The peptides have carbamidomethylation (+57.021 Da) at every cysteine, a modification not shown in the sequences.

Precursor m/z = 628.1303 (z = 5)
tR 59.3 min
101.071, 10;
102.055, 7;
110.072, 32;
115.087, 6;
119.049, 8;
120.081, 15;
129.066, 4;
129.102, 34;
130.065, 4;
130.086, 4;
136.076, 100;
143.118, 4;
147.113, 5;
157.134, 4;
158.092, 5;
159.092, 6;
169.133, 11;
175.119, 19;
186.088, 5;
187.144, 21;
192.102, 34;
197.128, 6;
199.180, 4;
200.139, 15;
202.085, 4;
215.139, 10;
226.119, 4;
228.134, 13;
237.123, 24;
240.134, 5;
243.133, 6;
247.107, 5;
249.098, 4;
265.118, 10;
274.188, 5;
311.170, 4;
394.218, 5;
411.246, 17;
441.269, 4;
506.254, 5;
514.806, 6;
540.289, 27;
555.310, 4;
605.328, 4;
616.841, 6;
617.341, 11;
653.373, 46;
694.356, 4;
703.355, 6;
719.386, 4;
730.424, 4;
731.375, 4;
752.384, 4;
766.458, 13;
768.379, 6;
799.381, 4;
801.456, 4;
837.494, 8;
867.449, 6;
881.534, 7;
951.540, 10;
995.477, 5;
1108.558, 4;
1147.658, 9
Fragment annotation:
101.071,immonium Q
102.055,immonium E
110.072,immonium H
120.081,immonium F
136.076,immonium Y
158.092,y1-NH3
169.133,internal PV-CO
175.119,y1
186.088,internal NA
187.144,internal TI-CO
197.128,internal PV
215.139,internal TI
237.123,a2
243.133,internal IE
247.107,b2-H2O
265.118,b2
274.188,y2
311.170,internal PVN
394.218,y3-NH3
411.246,y3
506.254,b8++
540.289,y4
653.373,y5
752.384,internal PRHFVD
766.458,y6
837.494,y7
951.540,y8
1147.658,y10
Candidate sequences:
1. YTIENPRHFVDSHHQKPVNAIIEHVR [0.90]
Modifications: none
Intensity explained: 64%
Cleavages seen: 11 of 25
Protein: Staphylococcal nuclease domain-containing protein 1 (SND1, Q7KZF4)
Position in protein: 178-203
Species: Homo sapiens
Measured neutral mass: 3135.615 Da
Order taken from the database: Y1-T2, I3-H8, F9-K16, P17-V18

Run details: The specimen is from Homo sapiens. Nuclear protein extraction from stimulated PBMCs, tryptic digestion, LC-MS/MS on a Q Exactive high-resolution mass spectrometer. Sample conditions: material: peripheral blood mononuclear cells; treatment: inflammatory stimulation; extract: nuclear proteins; method: Q Exactive LC-MS/MS. Protease for the digest: trypsin. How were the ions fragmented? By HCD.